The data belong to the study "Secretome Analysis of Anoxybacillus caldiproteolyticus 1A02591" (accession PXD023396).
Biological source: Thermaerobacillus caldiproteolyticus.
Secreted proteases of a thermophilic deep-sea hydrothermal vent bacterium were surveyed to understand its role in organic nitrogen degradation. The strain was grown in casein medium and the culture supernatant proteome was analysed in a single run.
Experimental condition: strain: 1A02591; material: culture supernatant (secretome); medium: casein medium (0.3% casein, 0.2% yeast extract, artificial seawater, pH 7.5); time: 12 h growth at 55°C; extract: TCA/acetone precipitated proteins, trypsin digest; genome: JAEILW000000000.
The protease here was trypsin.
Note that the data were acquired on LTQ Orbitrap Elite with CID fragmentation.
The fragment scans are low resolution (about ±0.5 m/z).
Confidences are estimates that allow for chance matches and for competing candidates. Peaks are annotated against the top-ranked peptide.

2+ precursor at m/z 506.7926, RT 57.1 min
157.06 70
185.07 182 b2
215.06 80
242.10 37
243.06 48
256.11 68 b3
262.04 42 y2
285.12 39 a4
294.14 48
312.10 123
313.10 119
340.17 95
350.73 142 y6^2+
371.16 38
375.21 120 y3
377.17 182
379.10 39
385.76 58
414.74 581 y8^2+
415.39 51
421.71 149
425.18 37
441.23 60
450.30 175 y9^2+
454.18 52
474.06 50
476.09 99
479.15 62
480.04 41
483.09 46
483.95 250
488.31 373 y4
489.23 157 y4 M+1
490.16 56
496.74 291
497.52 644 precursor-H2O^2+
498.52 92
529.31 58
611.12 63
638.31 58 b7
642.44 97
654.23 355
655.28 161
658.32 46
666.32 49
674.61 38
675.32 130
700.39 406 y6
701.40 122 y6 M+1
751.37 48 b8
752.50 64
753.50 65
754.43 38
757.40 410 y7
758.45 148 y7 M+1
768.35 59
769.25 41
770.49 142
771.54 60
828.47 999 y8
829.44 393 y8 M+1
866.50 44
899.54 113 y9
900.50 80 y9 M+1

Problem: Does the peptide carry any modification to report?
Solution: None to report.

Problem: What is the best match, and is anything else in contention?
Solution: IAAGPDIISR [confident, 99%]

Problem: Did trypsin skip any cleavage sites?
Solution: No, none.

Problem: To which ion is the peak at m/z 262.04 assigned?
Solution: m/z 262.04 corresponds to y2, i.e. the last 2 residues (SR), charge 1+.

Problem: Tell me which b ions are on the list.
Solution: b2, b3, b7 and b8.